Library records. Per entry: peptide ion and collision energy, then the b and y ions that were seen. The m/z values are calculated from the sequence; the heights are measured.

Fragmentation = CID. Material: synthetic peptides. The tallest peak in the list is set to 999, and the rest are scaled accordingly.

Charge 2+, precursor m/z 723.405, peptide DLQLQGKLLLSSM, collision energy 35
229.118 13 b2
237.090 107 y2
324.122 228 y3
357.177 102 b3
392.222 2 b7++
396.238 2 y7++
437.206 209 y4
448.764 6 b8++
470.261 126 b4
488.778 1 y9++
505.306 56 b9++
545.320 4 y10++
550.291 101 y5
561.848 272 b10++
598.320 127 b5
605.364 307 b11++
609.350 94 y11++
648.880 241 b12++
655.341 53 b6
663.375 61 y6
665.892 25 y12++
783.436 57 b7
791.470 45 y7
848.491 298 y8
896.520 157 b8
976.550 144 y9
1009.604 679 b9
1089.634 97 y10
1122.688 999 b10
1209.720 245 b11
1217.692 4 y11
1296.752 13 b12

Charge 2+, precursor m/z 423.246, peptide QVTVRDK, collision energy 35
147.113 253 y1
228.134 33 b2
259.158 32 y4++
262.140 999 y2
329.182 93 b3
350.193 24 b6++
359.216 132 y6++
418.241 55 y3
428.250 6 b4
517.309 28 y4
584.352 524 b5
618.357 32 y5
699.378 102 b6
717.425 31 y6

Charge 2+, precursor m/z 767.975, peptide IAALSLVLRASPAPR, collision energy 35
256.166 190 b3
272.172 189 y2
343.209 109 y3
369.250 83 b4
377.720 36 y7++
434.262 45 y8++
440.262 527 y4
456.282 171 b5
469.313 35 b9++
483.796 78 y9++
527.294 598 y5
540.338 142 y10++
548.348 20 b11++
569.366 138 b6
583.854 151 y11++
598.331 914 y6
632.393 160 b13++
640.396 198 y12++
668.434 201 b7
675.914 243 y13++
680.919 83 b14++
711.433 304 y14++
754.432 196 y7
781.518 59 b8
867.516 188 y8
937.619 598 b9
966.584 155 y9
1008.656 307 b10
1079.668 161 y10
1095.688 693 b11
1166.700 112 y11
1192.741 34 b12
1263.778 999 b13
1279.784 32 y12
1350.822 12 y13
1360.831 248 b14
1421.859 4 y14

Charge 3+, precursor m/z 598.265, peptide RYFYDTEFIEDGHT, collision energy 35
215.090 7 y4++
234.124 5 b3++
257.124 20 y2
314.146 68 y3
320.172 7 b2
336.153 176 y6++
373.169 18 b5++
409.688 519 y7++
423.693 61 b6++
429.173 302 y4
467.240 36 b3
474.209 62 y8++
488.214 230 b7++
524.733 83 y9++
558.215 999 y5
561.748 468 b8++
582.246 32 y10++
618.290 599 b9++
630.303 30 b4
663.778 11 y11++
671.299 518 y6
682.812 341 b10++
737.312 7 y12++
740.325 210 b11++
745.330 94 b5
768.836 117 b12++
818.368 379 y7
837.365 330 b13++
846.378 83 b6
947.411 29 y8
975.421 502 b7
1048.458 8 y9
1122.489 282 b8
1163.485 1 y10
1235.573 7 b9

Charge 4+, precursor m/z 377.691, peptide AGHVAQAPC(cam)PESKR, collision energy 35
129.066 15 b2
152.111 1 y2++
173.768 1 y4+++
175.119 20 y1
183.100 3 b4++
195.627 39 y3++
206.119 1 y5+++
218.619 15 b5++
259.462 8 y6+++
260.148 73 y4++
266.125 8 b3
282.648 82 b6++
291.813 276 y7+++
303.214 10 y2
308.674 38 y5++
315.492 26 y8+++
318.167 196 b7++
358.178 26 y9+++
365.193 44 b4
366.693 45 b8++
381.857 3 y10+++
388.690 17 y6++
390.246 11 y3
414.880 9 y11+++
437.216 999 y7++
445.215 18 b13+++
446.708 72 b9++
460.566 26 y12+++
472.735 284 y8++
495.235 6 b10++
519.289 14 y4
536.764 22 y9++
559.756 12 b11++
564.289 65 b6
572.282 2 y10++
603.272 1 b12++
616.341 48 y5
621.817 2 y11++
635.326 52 b7
667.320 1 b13++
690.346 1 y12++
732.379 1 b8
776.372 1 y6
873.425 1 y7
892.409 1 b9

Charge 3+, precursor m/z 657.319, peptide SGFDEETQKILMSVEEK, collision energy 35
276.155 50 y2
292.129 53 b3
296.153 8 y5++
361.673 30 y6++
405.198 52 y3
407.156 67 b4
418.215 44 y7++
504.266 112 y4
511.725 169 b9++
536.199 53 b5
538.805 62 y9++
568.267 418 b10++
591.298 505 y5
624.809 627 b11++
665.241 59 b6
690.329 106 b12++
717.879 143 y12++
722.339 999 y6
733.845 64 b13++
766.289 39 b7
782.400 235 y13++
783.379 57 b14++
835.423 756 y7
839.914 809 y14++
847.901 43 b15++
894.348 116 b8
912.422 74 b16++
913.448 374 y15++
941.959 111 y16++
948.507 69 y8
1022.443 183 b9
1076.602 5 y9
1135.527 128 b10
1248.611 30 b11
1305.708 1 y11
1379.651 1 b12

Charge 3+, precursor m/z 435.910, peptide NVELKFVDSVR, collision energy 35
175.119 15 y1
181.113 1 y3++
214.119 132 b2
238.627 7 y4++
274.187 5 y2
288.161 10 y5++
292.674 3 b5++
343.161 23 b3
361.219 25 y3
366.208 8 b6++
415.742 21 b7++
456.245 10 b4
473.256 11 b8++
476.246 83 y4
482.285 118 y8++
516.772 7 b9++
546.806 999 y9++
566.306 4 b10++
575.315 23 y5
584.340 6 b5
596.340 48 y10++
722.383 16 y6
731.409 12 b6
830.477 1 b7
850.478 1 y7
945.504 1 b8
963.562 1 y8
1032.536 1 b9

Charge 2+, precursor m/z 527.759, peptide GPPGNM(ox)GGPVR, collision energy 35
155.081 45 b2
175.119 44 y1
243.145 2 y5++
252.134 36 b3
274.187 2 y2
309.156 21 b4
371.240 43 y3
423.199 28 b5
428.262 44 y4
450.721 999 y9++
485.283 143 y5
499.248 141 y10++
570.234 33 b6
627.255 15 b7
632.318 72 y6
684.277 20 b8
746.361 49 y7
781.330 2 b9
803.383 174 y8
880.398 68 b10
900.436 917 y9